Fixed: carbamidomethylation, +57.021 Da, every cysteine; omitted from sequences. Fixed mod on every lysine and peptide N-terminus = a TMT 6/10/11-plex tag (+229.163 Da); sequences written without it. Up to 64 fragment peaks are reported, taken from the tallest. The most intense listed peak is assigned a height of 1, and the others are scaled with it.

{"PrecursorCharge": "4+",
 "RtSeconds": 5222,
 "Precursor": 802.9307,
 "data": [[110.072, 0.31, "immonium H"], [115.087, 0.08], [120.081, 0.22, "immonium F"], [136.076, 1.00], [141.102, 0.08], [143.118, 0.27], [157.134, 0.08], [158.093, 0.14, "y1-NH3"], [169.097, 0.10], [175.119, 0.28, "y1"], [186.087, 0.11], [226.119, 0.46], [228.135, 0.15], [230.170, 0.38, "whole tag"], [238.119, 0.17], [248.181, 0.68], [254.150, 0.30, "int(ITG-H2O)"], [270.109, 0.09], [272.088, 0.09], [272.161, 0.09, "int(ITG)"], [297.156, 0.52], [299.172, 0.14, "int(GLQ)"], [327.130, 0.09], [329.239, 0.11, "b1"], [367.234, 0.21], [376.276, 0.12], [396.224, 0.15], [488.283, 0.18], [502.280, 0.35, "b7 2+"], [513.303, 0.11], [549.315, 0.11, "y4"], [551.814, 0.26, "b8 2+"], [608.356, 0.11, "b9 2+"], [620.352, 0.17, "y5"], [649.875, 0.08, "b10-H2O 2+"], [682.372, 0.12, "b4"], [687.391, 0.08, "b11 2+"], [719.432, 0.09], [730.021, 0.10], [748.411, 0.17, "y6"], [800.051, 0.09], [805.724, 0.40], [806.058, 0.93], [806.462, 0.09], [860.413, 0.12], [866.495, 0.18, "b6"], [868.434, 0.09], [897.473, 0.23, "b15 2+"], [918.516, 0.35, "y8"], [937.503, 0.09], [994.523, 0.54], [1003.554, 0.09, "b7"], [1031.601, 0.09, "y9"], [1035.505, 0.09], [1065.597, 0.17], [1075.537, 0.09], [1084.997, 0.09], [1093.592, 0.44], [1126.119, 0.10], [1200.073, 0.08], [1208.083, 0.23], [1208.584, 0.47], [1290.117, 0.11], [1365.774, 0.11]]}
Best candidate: VTHDIAHVITGFGTDPASELGLQAFNLR [0.99]
Mods: only the fixed ones
Chemical formula: C141[13C]4H227N38[15N]O43
Mass error: +1.8 ppm
Share of listed intensity explained: 32%
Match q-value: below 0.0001
Protein match: Plastoquinone biosynthesis coenzyme/ Coq4 family protein (Synpcc7942_0304, Q31RI3)
Organism: Synechococcus elongatus
Residues whose order the peaks leave open: T2-D4, I5-A6, T10-G11, F12-D15, P16-E19, G21-L22, F25-L27

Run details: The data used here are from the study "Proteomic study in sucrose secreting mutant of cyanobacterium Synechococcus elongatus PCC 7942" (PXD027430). Species: Synechococcus elongatus PCC 7942 = FACHB-805. Sample details: strain: PCC 7942. enzyme=trypsin. The instrument in this experiment was Q Exactive HF.